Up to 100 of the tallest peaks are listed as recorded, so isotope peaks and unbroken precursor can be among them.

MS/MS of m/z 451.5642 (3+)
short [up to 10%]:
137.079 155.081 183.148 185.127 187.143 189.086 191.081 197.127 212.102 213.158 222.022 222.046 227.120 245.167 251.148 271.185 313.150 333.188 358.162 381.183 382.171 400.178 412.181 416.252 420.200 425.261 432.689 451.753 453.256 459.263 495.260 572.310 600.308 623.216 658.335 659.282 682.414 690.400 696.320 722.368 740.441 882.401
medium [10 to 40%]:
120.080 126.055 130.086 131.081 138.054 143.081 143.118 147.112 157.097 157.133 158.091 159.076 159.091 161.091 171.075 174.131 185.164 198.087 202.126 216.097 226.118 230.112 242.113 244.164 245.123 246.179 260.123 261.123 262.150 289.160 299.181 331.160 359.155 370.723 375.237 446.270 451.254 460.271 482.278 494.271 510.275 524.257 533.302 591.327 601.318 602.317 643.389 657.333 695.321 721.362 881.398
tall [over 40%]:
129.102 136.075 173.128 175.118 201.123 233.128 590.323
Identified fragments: 175.12 y1, 262.15 y2, 375.24 y3, 446.27 y4, 533.30 y5, 590.32 y6, 721.36 y7, 189.09 b2, 260.12 b3, 331.16 b4, 158.09 y1-NH3, 245.12 y2-NH3, 572.31 y6-H2O, 171.08 b2-H2O, 242.11 b3-H2O, 313.15 b4-H2O, 161.09 a2, 198.09 int GSA-H2O, 212.10 int SAA-H2O, 216.10 int GSA, 230.11 int SAA, 591.33 y6+i, 722.37 y7+i
Shortlist:
1. TSAALSTMGSAISR [near certain]
Error: -4.3 ppm
Share of listed intensity explained: 31%
Bonds covered: 10 of 13
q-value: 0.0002
Taxon: Mus musculus
Measured neutral mass: 1351.671 Da
Order not shown by the fragments: T1-S2, L5-T7

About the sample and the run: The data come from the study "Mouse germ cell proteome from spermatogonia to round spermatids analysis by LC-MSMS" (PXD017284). Sample: Mus musculus. Experimental condition: material: male germ cells; fraction: fraction 4. Enzyme: trypsin. Spectra were acquired by HCD fragmentation; the instrument was Q Exactive HF.